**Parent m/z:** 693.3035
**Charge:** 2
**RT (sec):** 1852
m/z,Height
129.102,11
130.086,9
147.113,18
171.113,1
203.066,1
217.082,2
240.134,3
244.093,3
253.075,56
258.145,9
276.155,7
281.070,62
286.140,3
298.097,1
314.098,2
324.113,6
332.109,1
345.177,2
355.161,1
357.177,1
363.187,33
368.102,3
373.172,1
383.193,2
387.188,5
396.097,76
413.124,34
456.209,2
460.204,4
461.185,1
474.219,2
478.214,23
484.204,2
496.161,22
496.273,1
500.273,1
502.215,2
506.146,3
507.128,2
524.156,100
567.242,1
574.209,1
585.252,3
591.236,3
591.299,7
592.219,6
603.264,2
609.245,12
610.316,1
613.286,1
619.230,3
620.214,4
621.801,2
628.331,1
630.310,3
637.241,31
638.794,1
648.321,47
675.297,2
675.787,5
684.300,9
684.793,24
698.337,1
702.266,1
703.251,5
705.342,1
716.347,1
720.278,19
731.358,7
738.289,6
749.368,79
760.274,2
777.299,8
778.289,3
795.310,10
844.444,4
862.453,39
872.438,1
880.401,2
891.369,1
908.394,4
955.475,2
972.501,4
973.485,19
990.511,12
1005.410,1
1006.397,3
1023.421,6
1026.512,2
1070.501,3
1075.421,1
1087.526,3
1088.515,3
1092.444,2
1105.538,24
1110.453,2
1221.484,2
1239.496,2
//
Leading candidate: C[Pyro-carbamidomethyl]HDQLTGLDSEK
Est. probability: 0.90
Intensity explained: 89%
Protein: Kinesin-like protein KIF1C (KIF1C, O43896)
Organism: Homo sapiens
Measured neutral mass: 1384.592 Da
Labelled peaks: y1 147.11, y2 276.16, y3 363.19, y4 478.21, y5 591.30, y6 648.32, y7 749.37, y8 862.45, y9 990.51, y10 1105.54, y11²⁺ 621.80, b2 281.07, b3 396.10, b4 524.16, b5 637.24, b6 738.29, b7 795.31, b8 908.39, b9 1023.42, b10 1110.45, b11 1239.50, y1-H2O 129.10, y1-NH3 130.09, y2-H2O 258.15, y3-H2O 345.18, y4-H2O 460.20, y4-NH3 461.19, y6-H2O 630.31, y7-H2O 731.36, y8-H2O 844.44, y9-H2O 972.50, y9-NH3 973.49, y10-H2O 1087.53, y10-NH3 1088.52, y11-NH3²⁺ 613.29, b4-H2O 506.15, b4-NH3 507.13, b5-H2O 619.23, b5-NH3 620.21, b6-H2O 720.28, b7-H2O 777.30, b7-NH3 778.29, b8-NH3 891.37, b9-H2O 1005.41, b9-NH3 1006.40, b10-H2O 1092.44, b11-H2O 1221.48, a2 253.08, a3 368.10, a4 496.16, a5 609.25, a8 880.40, prec-H2O²⁺ 684.30, prec-NH3²⁺ 684.79, internal GL 171.11, internal DS 203.07, internal SE 217.08, internal DQ 244.09, internal GLD 286.14, internal DSE-H2O 314.10, internal DSE 332.11, internal DQL 357.18, internal GLDS 373.17, internal TGLD 387.19

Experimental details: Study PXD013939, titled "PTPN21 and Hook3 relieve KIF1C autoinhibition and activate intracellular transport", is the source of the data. The origin of the sample is Homo sapiens. Recorded for this sample: material: purified recombinant KIF1C-GFP; treatment: none (KIF1C alone); salt: 150 mM NaCl. Proteins were subjected to digestion with trypsin. Acquired on Orbitrap Fusion.